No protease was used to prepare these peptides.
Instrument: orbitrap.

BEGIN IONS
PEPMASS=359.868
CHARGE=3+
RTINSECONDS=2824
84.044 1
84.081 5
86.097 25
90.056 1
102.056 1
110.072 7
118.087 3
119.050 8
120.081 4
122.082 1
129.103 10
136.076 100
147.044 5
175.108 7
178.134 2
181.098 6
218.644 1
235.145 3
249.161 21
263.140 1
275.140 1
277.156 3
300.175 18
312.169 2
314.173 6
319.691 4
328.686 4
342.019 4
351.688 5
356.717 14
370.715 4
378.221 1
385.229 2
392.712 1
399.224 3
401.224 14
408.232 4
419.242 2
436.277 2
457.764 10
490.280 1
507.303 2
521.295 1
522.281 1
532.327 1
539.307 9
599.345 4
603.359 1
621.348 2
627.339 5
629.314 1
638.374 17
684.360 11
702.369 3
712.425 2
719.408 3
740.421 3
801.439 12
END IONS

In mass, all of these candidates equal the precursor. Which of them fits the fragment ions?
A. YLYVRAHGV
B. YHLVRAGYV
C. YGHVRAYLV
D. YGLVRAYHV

Option A: YLYVRAHGV. Totals of matched b and y ions: 10 for A, 5 for B, 3 for C and 2 for D.

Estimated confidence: 0.99
Identified fragments: 118.087 y1, 175.108 y2, 312.169 y3, 539.307 y5, 638.374 y6, 319.691 y6²⁺, 801.439 y7, 401.224 y7²⁺, 457.764 y8²⁺, 277.156 b2, 522.281 y5-NH3, 621.348 y6-NH3, 392.712 y7-NH3²⁺, 249.161 a2, 235.145 internal YV-CO, 263.140 internal YV, 419.242 internal YVR, 490.280 internal YVRA, 532.327 internal LYVR, 86.097 imm(L/I), 110.072 imm(H), 136.076 imm(Y)